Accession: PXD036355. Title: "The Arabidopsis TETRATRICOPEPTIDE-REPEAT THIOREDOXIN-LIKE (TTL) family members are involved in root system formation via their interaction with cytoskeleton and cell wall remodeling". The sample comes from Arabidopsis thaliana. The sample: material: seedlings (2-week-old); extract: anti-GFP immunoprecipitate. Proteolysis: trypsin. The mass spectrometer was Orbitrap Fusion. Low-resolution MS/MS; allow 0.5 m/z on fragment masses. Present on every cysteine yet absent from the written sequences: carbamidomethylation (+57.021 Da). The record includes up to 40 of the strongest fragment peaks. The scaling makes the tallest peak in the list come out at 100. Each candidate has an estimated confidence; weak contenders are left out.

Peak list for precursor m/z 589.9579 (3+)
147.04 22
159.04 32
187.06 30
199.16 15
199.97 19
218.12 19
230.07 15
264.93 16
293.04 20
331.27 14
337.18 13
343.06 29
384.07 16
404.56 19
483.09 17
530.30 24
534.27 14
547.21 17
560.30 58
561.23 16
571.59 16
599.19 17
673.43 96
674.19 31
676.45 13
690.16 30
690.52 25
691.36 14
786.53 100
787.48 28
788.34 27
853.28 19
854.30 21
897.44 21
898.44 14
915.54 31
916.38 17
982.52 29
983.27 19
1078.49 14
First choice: KTGNECYELLNDLAK [0.99]
Modified residues: only the fixed ones
Calculated monoisotopic mass: 1766.8509 Da
Explained intensity: 53%
Cleavages seen: 10 of 14
Peptide ends: one end was not made by the enzyme
Order not fixed by the main ion series: K1-T2, G3-E5, N11-D12
Marked peaks: 147.04: y1 +K | 218.12: y2 +A | 331.27: y3 +L | 560.30: y5 +ND | 673.43: y6 +L | 786.53: y7 +L | 915.54: y8 +E | 1078.49: y9 +Y | 230.07: b2 +KT | 530.30: b5 +GNE | 690.16: b6 +C | 853.28: b7 +Y | 982.52: b8 +E | 561.23: y5 isotope | 787.48: y7 isotope | 916.38: y8 isotope